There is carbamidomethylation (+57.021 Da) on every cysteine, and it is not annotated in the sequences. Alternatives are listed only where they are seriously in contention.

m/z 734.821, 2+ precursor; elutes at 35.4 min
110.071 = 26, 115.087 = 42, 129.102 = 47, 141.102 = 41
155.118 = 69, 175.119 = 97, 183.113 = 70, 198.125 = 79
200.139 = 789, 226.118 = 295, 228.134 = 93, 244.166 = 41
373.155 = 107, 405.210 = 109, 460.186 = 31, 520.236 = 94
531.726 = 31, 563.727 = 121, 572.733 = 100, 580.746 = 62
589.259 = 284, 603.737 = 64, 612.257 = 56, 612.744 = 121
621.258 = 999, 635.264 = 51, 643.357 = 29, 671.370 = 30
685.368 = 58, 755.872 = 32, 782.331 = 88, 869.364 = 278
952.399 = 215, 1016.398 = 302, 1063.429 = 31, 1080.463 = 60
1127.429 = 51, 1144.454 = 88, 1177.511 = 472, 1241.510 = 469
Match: NIPQM(ox)SFDDTER
Estimated probability: 0.99
Competing matches: none found
Explained intensity: 89%
Backbone bonds with an ion: 9 of 11
Protein: PITH domain-containing protein 1 (PITHD1, Q9GZP4)
Protein positions: 110-121
Taxon: Homo sapiens
Annotation: y1 175.12 | internal PQ-CO 198.13 | a2 200.14 | internal PQ 226.12 | b2 228.13 | internal PQM(ox) 373.16 | y3 405.21 | internal PQM(ox)S 460.19 | y4 520.24 | y9-H2O²⁺ 563.73 | y9²⁺ 572.73 | y10-CH4SO²⁺ 589.26 | y10-H2O²⁺ 612.26 | y10-NH3²⁺ 612.74 | y10²⁺ 621.26 | y5 635.26 | y6 782.33 | y7 869.36 | y8-CH4SO 952.40 | y8 1016.40 | y9-CH4SO 1080.46 | y9-NH3 1127.43 | y9 1144.45 | y10-CH4SO 1177.51 | y10 1241.51

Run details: Species: Homo sapiens. The proteins had been digested by trypsin. MS2 fragmentation method: HCD.